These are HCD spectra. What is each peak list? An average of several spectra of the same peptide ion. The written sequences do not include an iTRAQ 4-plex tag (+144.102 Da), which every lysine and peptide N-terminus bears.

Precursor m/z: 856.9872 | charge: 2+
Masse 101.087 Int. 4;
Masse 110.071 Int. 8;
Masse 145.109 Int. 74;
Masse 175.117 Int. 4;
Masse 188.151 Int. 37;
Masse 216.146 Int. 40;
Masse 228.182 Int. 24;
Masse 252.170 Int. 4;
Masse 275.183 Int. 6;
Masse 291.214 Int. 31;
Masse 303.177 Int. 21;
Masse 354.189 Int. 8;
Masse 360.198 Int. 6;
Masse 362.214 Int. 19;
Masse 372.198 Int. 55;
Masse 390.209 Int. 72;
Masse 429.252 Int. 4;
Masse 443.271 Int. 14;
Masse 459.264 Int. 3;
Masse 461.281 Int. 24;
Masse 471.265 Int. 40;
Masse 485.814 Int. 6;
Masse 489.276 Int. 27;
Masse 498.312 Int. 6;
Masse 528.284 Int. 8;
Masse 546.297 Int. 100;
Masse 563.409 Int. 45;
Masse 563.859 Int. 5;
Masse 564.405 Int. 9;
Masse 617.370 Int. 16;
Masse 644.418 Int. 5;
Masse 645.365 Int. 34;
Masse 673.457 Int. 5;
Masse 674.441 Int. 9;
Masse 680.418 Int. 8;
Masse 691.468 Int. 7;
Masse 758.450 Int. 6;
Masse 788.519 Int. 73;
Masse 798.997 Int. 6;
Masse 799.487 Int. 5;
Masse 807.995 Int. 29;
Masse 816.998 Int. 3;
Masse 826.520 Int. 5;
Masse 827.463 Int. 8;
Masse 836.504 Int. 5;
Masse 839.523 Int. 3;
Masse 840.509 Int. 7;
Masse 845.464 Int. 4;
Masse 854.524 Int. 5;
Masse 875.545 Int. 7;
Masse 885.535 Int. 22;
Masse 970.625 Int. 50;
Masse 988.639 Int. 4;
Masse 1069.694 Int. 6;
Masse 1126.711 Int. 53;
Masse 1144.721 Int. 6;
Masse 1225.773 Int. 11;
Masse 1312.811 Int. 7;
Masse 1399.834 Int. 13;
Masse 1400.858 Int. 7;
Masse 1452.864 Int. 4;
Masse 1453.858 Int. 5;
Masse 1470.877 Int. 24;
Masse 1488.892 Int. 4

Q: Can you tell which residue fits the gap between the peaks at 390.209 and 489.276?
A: Taking the difference yields 99.067, in agreement with valine (V), residue mass 99.068.

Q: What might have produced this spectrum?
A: ASSVGVLS[Phospho]PQKK
Conf.: confident, 99%

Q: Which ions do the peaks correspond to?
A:
145.109	whole tag
188.151	a1
216.146	b1
275.183	a2
291.214	y1
303.177	b2
362.214	a3
372.198	b3-H2O
390.209	b3
461.281	a4
471.265	b4-H2O
485.814	y6-H3PO4^2
489.276	b4
498.312	int(PQK)
528.284	b5-H2O
546.297	b5
563.409	y2
563.859	y8-H3PO4^2
564.405	y2 isotope
617.370	a6
645.365	b6
673.457	y3-H2O
674.441	y3-NH3
691.468	y3
758.450	b7
788.519	y4
807.995	prec-H3PO4^2
827.463	b8-H3PO4
970.625	y6-H3PO4
1069.694	y7-H3PO4
1126.711	y8-H3PO4
1225.773	y9-H3PO4
1312.811	y10-H3PO4
1399.834	y11-H3PO4
1400.858	y11-H3PO4 isotope